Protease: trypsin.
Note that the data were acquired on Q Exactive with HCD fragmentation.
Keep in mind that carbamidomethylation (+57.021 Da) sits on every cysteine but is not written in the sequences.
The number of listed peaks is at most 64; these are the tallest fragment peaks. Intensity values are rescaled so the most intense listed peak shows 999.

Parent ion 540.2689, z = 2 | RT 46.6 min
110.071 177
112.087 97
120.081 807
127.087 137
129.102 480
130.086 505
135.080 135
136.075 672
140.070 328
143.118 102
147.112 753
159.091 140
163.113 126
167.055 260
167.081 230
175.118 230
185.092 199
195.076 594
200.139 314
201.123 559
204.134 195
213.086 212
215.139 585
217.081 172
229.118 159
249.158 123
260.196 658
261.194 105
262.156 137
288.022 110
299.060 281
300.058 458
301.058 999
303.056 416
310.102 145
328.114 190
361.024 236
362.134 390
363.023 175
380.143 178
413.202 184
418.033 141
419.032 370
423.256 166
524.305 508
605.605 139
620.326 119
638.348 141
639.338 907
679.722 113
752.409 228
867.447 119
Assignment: [Gln->pyro-Glu]-QTDIDTYLK, probability 50% or [Gln->pyro-Glu]-QTDLDTYLK, probability 50%
Fragment assignments (first sequence): [(129.10, "y1-H2O+"), (130.09, "y1-NH3+"), (136.08, "immonium Y"), (147.11, "y1+"), (185.09, "a2+"), (195.08, "b2-H2O+"), (213.09, "b2+"), (260.20, "y2+"), (310.10, "b3-H2O+"), (328.11, "b3+"), (362.13, "internal-DTY-H2O"), (380.14, "internal-DTY"), (423.26, "y3+"), (524.31, "y4+"), (639.34, "y5+"), (752.41, "y6+"), (867.45, "y7+")]